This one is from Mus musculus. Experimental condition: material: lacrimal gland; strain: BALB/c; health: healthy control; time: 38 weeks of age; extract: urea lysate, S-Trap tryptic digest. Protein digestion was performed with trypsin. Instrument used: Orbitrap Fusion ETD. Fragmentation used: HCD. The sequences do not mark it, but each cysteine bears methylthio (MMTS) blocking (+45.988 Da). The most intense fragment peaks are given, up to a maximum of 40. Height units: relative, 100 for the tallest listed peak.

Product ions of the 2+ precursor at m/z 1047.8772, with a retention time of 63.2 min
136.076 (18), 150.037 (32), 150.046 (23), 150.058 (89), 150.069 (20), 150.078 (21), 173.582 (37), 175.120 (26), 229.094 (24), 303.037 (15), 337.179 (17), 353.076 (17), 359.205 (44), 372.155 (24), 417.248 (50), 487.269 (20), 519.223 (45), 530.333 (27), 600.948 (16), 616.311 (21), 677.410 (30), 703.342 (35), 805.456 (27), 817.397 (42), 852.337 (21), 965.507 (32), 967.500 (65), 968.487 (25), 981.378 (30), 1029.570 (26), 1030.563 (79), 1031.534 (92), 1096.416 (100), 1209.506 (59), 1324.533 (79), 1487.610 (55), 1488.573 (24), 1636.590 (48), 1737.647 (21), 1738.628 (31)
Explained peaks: Imm-Y (136.076); y1 (175.120); y3 (359.205); y4 (487.269); y5 (616.311); y6 (703.342); y7 (852.337); y8 (981.378); y9 (1096.416); y10 (1209.506); y11 (1324.533); y12 (1487.610); y13 (1636.590); y14 (1737.647)
Peptide call: GDGQTCYDIDECSEQPSR
Assignment confidence: 0.99
Chemical formula: C80H123N23O35S4
Theoretical neutral mass: 2093.7435 Da
Error: -1.7 ppm
Matched intensity: 38%
Backbone bonds with an ion: 13 of 17
Protein: Nidogen-1 (Nid1, P10493)
Location: 701-718